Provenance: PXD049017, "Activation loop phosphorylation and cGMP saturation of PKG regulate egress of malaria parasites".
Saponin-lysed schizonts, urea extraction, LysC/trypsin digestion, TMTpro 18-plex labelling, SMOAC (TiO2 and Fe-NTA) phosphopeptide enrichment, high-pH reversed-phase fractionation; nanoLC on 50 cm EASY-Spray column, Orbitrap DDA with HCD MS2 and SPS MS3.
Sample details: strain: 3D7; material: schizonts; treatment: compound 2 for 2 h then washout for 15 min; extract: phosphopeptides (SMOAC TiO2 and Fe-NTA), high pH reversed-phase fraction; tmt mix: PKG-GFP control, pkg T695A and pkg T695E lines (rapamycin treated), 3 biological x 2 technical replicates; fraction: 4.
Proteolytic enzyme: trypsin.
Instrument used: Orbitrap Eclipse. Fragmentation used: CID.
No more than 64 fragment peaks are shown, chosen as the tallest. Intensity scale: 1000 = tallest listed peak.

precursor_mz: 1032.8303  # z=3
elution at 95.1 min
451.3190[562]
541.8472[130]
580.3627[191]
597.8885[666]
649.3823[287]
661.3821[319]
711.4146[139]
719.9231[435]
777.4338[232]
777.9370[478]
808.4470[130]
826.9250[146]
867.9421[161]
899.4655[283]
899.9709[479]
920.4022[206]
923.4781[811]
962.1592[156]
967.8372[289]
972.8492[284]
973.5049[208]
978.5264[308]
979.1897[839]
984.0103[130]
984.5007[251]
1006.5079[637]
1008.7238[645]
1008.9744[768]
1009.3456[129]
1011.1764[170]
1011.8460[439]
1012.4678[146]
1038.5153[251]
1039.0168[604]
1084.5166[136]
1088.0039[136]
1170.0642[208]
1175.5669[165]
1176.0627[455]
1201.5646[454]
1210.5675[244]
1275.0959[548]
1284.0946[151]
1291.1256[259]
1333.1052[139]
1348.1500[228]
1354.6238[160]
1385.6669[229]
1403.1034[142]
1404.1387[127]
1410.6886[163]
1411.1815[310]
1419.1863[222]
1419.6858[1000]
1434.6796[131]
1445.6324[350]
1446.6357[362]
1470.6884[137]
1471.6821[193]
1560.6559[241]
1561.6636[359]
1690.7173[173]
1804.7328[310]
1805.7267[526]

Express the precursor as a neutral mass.
3095.469 Da = 3 × (m/z − 1.00728).

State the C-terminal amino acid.
Lysine (K).

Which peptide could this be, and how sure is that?
[+304.2071]-NIEFDYDEDDEDLK[+304.2071]S[+79.9663]EK[+304.2071]
Confidence in the match: high

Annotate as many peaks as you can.
  451.32 y(1)
  580.36 y(2)
  597.89 y(5)-H3PO4^2
  649.38 y(3)-H3PO4
  661.38 b(3)
  719.92 y(7)-H3PO4^2
  777.43 y(8)-H3PO4^2
  808.45 b(4)
  899.47 y(10)-H3PO4^2
  899.97 y(10)-H3PO4^2 13C
  923.48 b(5)
  1038.52 y(12)-H3PO4^2
  1039.02 y(12)-H3PO4^2 13C
  1175.57 b(14)^2
  1176.06 b(14)^2 13C
  1201.56 b(7)
  1445.63 b(9)
  1446.64 b(9) 13C
  1560.66 b(10)
  1561.66 b(10) 13C
  1804.73 b(12)
  1805.73 b(12) 13C